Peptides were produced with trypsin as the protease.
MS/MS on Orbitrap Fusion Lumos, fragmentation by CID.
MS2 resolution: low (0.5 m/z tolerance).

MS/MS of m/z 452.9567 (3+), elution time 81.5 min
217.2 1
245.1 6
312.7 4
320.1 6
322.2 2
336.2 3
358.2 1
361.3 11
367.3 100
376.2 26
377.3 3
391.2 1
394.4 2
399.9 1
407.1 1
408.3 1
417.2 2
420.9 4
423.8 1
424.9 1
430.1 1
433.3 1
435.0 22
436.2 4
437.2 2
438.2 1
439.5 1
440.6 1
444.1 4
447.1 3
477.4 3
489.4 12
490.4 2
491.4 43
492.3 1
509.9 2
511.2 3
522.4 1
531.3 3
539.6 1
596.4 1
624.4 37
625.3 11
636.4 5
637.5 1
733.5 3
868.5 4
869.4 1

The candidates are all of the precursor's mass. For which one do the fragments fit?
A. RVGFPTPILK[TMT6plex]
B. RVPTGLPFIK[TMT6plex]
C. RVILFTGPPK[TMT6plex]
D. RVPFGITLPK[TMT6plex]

RVPTGLPFIK[TMT6plex], candidate B. Ion types: b and y; matched: 8 for A, 14 for B, 4 for C and 2 for D.

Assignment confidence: 99%
Peak annotations:
245.1 y2(2+)
312.7 b6(2+)
336.2 b3-NH3
361.3 b7(2+)
367.3 y4(2+)
376.2 y1
377.3 y1+i
435.0 b8(2+)
447.1 prec-H2O(3+)
489.4 y2
490.4 y2+i
491.4 b9(2+)
511.2 b5
624.4 b6
625.3 b6+i
636.4 y3
637.5 y3+i
733.5 y4
868.5 b8
869.4 b8+i